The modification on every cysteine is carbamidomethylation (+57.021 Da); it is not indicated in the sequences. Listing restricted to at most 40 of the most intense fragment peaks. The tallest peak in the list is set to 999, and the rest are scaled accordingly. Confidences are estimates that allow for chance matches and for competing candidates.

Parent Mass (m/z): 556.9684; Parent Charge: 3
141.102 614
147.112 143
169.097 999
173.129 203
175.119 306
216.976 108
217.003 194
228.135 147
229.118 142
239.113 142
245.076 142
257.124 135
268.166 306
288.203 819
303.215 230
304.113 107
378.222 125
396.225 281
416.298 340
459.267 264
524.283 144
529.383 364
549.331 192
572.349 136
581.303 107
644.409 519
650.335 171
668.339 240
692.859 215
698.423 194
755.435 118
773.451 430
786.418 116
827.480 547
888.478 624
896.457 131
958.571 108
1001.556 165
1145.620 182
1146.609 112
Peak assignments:
mz,ion
147.112,y1
303.215,y2
416.298,y3
529.383,y4
644.409,y5
773.451,y6
888.478,y7
1001.556,y8
1145.620,y10
786.418,y14 2+
169.097,b2
268.166,b3
396.225,b4
524.283,b5
581.303,b6
668.339,b7
896.457,b9
755.435,y6-H2O
378.222,y6-H2O 2+
692.859,y12-NH3 2+
650.335,b7-H2O
141.102,a2
228.135,internal-VQ
229.118,internal-LD
245.076,internal-DE
257.124,internal-QQ
Assignment: PAVQQGSLDEDLIRK
Est. probability: 0.99
Intensity explained: 68% | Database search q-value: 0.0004 | Species: Bos taurus | Measured neutral mass: 1667.883 Da | Order not shown by the fragments: none

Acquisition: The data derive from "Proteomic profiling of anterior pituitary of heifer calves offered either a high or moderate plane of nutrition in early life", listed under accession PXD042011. The sample derives from Bos taurus. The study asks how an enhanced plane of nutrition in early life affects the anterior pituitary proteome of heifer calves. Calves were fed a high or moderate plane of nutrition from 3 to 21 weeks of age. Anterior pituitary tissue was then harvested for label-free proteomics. Sample conditions: material: anterior pituitary; time: 21 weeks of age. Enzyme: trypsin. The measurements used Q Exactive HF as the mass spectrometer and HCD for fragmentation.